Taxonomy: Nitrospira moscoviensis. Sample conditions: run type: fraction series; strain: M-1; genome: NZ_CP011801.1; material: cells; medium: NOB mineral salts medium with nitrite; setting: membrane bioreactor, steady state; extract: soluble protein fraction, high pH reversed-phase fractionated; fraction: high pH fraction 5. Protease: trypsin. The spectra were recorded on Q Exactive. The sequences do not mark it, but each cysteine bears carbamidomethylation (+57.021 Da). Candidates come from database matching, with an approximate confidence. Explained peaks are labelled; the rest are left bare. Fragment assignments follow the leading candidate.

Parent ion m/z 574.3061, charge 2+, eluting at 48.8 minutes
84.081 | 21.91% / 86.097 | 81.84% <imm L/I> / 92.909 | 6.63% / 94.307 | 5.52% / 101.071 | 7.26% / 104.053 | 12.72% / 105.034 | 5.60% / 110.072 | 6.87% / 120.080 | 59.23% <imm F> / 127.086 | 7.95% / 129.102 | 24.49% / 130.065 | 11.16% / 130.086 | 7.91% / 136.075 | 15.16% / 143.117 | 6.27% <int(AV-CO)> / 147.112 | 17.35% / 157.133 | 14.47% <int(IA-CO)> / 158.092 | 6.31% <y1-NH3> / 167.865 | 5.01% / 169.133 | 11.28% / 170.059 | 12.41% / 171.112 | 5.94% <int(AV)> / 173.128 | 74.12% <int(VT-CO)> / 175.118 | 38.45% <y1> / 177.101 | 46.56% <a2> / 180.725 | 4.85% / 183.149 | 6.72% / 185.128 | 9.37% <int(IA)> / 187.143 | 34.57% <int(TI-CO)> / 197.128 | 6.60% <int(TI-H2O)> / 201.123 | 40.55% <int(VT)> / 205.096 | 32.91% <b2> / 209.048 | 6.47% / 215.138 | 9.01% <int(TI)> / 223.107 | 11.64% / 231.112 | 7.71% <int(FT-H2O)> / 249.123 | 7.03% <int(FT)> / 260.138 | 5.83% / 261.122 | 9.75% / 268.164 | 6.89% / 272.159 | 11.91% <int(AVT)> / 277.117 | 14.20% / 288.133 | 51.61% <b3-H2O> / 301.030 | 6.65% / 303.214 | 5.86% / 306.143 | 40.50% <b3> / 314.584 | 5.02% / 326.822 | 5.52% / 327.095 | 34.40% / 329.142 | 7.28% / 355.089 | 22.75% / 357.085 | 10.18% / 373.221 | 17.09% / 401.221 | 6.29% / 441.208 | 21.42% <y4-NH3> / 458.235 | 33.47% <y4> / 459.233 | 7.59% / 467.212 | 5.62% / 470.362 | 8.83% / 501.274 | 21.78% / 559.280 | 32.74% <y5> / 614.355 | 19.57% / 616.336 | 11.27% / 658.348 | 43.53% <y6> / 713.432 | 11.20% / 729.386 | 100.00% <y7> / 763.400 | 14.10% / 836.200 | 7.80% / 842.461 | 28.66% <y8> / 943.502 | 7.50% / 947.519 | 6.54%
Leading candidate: GFTIAVTPGER [0.99]
PTMs: none; Precursor error: -4.9 ppm; Backbone bonds with an ion: 7 of 10; Protein match: Multidrug resistance ABC transporter ATP-binding and permease (NITMOv2_2407, A0A0K2GDZ0); Residues: 354-364; Organism: Nitrospira moscoviensis